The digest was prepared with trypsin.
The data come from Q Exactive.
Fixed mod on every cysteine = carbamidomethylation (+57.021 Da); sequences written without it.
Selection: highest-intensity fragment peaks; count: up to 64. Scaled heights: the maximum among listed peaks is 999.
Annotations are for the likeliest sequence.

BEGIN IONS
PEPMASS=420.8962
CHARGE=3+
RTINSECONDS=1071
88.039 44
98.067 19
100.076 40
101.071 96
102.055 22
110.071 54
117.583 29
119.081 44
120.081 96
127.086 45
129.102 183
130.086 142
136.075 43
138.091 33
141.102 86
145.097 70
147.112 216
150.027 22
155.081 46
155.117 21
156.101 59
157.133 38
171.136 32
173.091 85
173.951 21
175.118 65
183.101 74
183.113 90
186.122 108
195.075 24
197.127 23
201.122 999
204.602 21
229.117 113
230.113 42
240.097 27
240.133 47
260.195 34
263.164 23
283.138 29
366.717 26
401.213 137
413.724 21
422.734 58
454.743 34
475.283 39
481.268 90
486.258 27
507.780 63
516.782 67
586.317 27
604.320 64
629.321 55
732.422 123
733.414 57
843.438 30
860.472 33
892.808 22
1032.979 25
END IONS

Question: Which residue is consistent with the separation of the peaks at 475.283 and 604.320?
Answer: The separation is 129.037, consistent with glutamate (E) at residue mass 129.043.

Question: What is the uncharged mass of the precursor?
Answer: 1259.667 Da, found by subtracting 1.00728 from the m/z and multiplying the difference by 3.

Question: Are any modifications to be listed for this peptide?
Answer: No, nothing to report.

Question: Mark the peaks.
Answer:
- 147.11: y1 +K
- 260.20: y2 +I
- 475.28: y4 +QS
- 604.32: y5 +E
- 732.42: y6 +K
- 366.72: y6^2
- 860.47: y7 +Q
- 481.27: y8^2 +T
- 516.78: y9^2 +A
- 229.12: b2 +DL
- 129.10: y1-H2O
- 130.09: y1-NH3
- 586.32: y5-H2O
- 843.44: y7-NH3
- 507.78: y9-H2O^2
- 88.04: a1
- 201.12: a2
- 145.10: int. AT-CO
- 155.08: int. AT-H2O
- 173.09: int. AT
- 230.11: int. TQ
- 101.07: imm. Q
- 102.06: imm. E

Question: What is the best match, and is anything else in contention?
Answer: DLATQKEQSIK
Confidence: high, 99%

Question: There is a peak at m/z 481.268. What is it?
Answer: The peak at m/z 481.268 belongs to y8^2, i.e. the last 8 residues (TQKEQSIK), charge 2+.

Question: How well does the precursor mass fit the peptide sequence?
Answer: theoretical_mz=420.8980; error=-4.2 ppm.